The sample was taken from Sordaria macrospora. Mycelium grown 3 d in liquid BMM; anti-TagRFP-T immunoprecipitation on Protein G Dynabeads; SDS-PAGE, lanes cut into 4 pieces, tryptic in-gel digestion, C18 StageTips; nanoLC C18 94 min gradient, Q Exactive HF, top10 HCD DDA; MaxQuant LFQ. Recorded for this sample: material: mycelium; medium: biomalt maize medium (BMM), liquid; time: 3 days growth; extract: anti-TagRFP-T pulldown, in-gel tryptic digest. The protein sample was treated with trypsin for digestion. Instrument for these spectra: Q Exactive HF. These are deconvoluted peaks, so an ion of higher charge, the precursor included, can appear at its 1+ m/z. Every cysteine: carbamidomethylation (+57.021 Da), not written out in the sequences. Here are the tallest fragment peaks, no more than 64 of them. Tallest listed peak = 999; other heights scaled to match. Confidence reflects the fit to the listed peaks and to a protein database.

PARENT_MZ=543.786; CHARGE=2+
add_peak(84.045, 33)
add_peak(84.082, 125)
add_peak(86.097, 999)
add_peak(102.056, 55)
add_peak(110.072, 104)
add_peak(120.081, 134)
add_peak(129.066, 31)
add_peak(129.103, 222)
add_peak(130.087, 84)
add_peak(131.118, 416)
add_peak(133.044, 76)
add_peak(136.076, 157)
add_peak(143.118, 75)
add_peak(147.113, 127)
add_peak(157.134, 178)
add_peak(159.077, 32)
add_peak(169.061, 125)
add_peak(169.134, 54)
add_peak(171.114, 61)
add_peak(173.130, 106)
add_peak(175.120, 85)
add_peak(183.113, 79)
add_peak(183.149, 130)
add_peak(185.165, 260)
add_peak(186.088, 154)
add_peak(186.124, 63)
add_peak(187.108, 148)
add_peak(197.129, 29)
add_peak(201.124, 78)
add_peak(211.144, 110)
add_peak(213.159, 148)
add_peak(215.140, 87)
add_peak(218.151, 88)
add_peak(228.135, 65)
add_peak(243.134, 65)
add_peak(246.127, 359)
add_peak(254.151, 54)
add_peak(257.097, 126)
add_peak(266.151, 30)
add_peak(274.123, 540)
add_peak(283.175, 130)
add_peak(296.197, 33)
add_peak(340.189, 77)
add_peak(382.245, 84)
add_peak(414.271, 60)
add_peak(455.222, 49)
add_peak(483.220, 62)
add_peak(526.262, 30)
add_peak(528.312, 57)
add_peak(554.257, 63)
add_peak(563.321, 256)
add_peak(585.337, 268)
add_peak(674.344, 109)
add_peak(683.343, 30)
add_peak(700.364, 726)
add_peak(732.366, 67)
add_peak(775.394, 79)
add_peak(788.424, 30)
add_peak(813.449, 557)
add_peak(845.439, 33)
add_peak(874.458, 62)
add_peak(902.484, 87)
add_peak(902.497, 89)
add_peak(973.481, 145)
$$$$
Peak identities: 147.113 = y1 +K; 218.151 = y2 +A; 414.271 = y4 +PV; 528.312 = y6 +GG; 585.337 = y7 +G; 700.364 = y8 +N[Deamidated]; 813.449 = y9 +L; 973.481 = y10 +C; 274.123 = b2 +LC; 129.103 = y1-H2O; 130.087 = y1-NH3; 201.124 = y2-NH3; 683.343 = y8-NH3; 246.127 = a2; 143.118 = int(VA-CO); 169.134 = int(PV-CO); 171.114 = int(VA); 197.129 = int(PV); 254.151 = int(GPV); 84.082 = imm(K-NH3); 86.097 = imm(L/I); 133.044 = imm(C(cam))
Proposed peptide: LCLN[Deamidated]GGGPVAK
Estimated confidence: secure, 99%
Competing matches: none found
Modifications: deamidation on N4
Chemical formula: C46H79N13O15S
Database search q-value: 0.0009
Organism: Sordaria macrospora
Neutral mass: 1085.557 Da
Residues the ladder does not order: P8-V9